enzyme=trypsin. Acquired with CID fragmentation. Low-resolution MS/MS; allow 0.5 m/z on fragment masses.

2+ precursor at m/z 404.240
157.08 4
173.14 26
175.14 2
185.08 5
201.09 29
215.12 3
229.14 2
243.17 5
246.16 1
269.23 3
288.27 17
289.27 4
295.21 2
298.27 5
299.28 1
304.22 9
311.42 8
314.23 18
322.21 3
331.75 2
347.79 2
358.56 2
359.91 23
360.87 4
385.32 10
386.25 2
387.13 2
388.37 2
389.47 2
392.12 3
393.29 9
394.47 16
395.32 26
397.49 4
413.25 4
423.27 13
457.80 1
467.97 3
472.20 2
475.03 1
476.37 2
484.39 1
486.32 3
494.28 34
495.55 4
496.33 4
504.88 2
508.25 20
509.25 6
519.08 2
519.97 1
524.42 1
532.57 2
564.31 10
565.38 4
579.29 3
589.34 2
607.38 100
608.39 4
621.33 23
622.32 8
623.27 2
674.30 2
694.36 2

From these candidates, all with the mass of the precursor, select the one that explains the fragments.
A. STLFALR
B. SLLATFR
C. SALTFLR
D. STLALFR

Answer: B, SLLATFR. The b and y ion matches total 4 for A, 11 for B, 4 for C and 4 for D.

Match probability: 0.98
Fragment assignments: 607.38: y5; 494.28: y4; 201.09: b2; 173.14: a2; 395.32: prec-H2O^2; 314.23: b3; 423.27: y3; 385.32: b4; 304.22: y2-H2O or y5^2; 157.08: y1-H2O; 608.39: y5+i; 322.21: y2; 486.32: b5; 175.14: y1; 386.25: b4+i; 589.34: y5-H2O